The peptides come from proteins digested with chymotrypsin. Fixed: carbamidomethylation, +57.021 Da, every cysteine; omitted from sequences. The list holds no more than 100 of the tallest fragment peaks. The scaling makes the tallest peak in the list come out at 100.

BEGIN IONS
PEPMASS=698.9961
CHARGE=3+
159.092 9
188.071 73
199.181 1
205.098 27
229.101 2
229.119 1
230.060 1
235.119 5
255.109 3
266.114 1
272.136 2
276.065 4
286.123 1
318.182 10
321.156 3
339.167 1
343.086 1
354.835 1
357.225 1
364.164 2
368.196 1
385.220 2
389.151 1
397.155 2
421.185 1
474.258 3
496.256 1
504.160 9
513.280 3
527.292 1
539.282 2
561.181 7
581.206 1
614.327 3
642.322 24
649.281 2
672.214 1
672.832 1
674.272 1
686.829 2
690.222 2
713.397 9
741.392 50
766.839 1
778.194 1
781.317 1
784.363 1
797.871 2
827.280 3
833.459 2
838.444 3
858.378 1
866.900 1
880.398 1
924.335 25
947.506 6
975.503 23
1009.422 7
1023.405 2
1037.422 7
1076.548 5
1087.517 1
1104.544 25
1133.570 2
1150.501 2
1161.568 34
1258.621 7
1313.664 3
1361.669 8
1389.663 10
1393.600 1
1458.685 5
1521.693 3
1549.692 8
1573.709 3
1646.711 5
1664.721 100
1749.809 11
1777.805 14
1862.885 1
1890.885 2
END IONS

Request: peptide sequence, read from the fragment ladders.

Precursor: m/z 698.9961; charge: 3+; neutral mass: 2093.966 Da.

The b-ion series, read from the N-terminus, with a start of 1.007 (one proton):
b2 272.136: +271.129 = perhaps D + R (order unknown)
b3 385.220: +113.084 = L/I
b4 513.280: +128.060 = Q
b5 642.322: +129.042 = E
b6 741.392: +99.070 = V
b7 838.444: +97.052 = P
b8 975.503: +137.059 = H
b9 1104.544: +129.041 = E
b10 1161.568: +57.024 = G
b11 1258.621: +97.053 = P
b12 1389.663: +131.042 = M
b13 1549.692: +160.029 = C(+57.02)
b14 1664.721: +115.029 = D
b15 1777.805: +113.084 = L/I
b16 1890.885: +113.080 = L/I
How far from the last b ion to MH+ minus water? 186.08 = W

Sequence with mass gaps: {271.129}LQEVPHEGPMCDLLW. Each L may be isoleucine.

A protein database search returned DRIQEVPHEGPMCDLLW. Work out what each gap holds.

271.129 = DR (calculated 271.128)
Its calculated mass is 2093.966 Da, and the precursor gives 2093.966.

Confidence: confident
Annotation: 1664.721 -> b14; 741.392 -> b6; 1161.568 -> b10; 205.098 -> y1; 1104.544 -> b9; 642.322 -> b5; 975.503 -> b8; 1777.805 -> b15; 1749.809 -> a15; 1389.663 -> b12; 318.182 -> y2; 713.397 -> a6; 504.160 -> int. PMCD; 159.092 -> imm W; 1361.669 -> a12; 1549.692 -> b13; 1258.621 -> b11; 947.506 -> a8; 235.119 -> int. PH; 1076.548 -> a9; 1646.711 -> b14-18; 276.065 -> int. CD; 838.444 -> b7; 1521.693 -> a13; 255.109 -> b2-17; 614.327 -> a5; 513.280 -> b4; 1890.885 -> b16; 364.164 -> int. PHE; 272.136 -> b2; 1133.570 -> a10; 649.281 -> int. PHEGPM; 385.220 -> b3; 229.101 -> int. PM; 880.398 -> b15-18^2+; 1862.885 -> a16; 421.185 -> int. PHEG; 766.839 -> b13-17^2+; 389.151 -> int. CDL; 229.119 -> int. EV; 357.225 -> a3; 527.292 -> int. RIQE; 1087.517 -> b9-17; 368.196 -> b3-17; 496.256 -> b4-17; 286.123 -> int. GPM